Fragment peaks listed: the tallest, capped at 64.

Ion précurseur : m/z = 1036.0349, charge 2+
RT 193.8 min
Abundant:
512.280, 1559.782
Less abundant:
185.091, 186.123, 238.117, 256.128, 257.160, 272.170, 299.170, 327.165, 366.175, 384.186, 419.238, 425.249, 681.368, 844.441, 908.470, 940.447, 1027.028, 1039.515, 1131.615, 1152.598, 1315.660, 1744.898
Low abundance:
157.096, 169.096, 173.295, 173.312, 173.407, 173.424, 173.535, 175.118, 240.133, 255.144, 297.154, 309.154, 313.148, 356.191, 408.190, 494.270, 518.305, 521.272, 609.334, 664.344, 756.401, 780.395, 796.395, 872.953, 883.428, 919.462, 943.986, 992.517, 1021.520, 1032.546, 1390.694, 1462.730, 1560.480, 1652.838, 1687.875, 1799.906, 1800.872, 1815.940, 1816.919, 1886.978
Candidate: SPAAGKPFYLVGSDYVFPR
Match confidence: near certain
Other contenders: none in contention
Chemical formula: C99H143N23O26; Calculated monoisotopic mass: 2070.0575 Da; Precursor mass error: -1.1 ppm; Cleavages seen: 18 of 18; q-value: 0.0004
Peak identities:
m/z 157.096: a2
m/z 169.096: int. PA
m/z 175.118: y1
m/z 185.091: b2
m/z 186.123: int. GK
m/z 238.117: b3-H2O
m/z 240.133: int. PAA
m/z 255.144: y2-NH3
m/z 256.128: b3
m/z 257.160: int. AGK
m/z 272.170: y2
m/z 297.154: int. PAAG
m/z 299.170: a4
m/z 309.154: b4-H2O
m/z 327.165: b4
m/z 356.191: a5
m/z 366.175: b5-H2O
m/z 384.186: b5
m/z 408.190: int. PFY
m/z 419.238: y3
m/z 425.249: int. PAAGK
m/z 494.270: b6-H2O
m/z 512.280: b6
m/z 518.305: y4
m/z 521.272: int. PFYL
m/z 609.334: b7
m/z 664.344: y5-NH3
m/z 681.368: y5
m/z 756.401: b8
m/z 780.395: y13++
m/z 796.395: y6
m/z 844.441: y14++
m/z 872.953: y15++
m/z 883.428: y7
m/z 908.470: y16++
m/z 919.462: b9
m/z 940.447: y8
m/z 943.986: y17++
m/z 992.517: y18++
m/z 1027.028: p-H2O++
m/z 1032.546: b10
m/z 1039.515: y9
m/z 1131.615: b11
m/z 1152.598: y10
m/z 1315.660: y11
m/z 1390.694: b14
m/z 1462.730: y12
m/z 1559.782: y13
m/z 1652.838: b16
m/z 1687.875: y14
m/z 1744.898: y15
m/z 1799.906: b17
m/z 1815.940: y16
m/z 1886.978: y17

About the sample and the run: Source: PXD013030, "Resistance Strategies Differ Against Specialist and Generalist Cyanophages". Conditions of this sample: organism: Synechococcus; treatment: cyanophage infection. Proteins were cut into peptides with trypsin. Fragmentation by HCD; spectra measured on Q Exactive.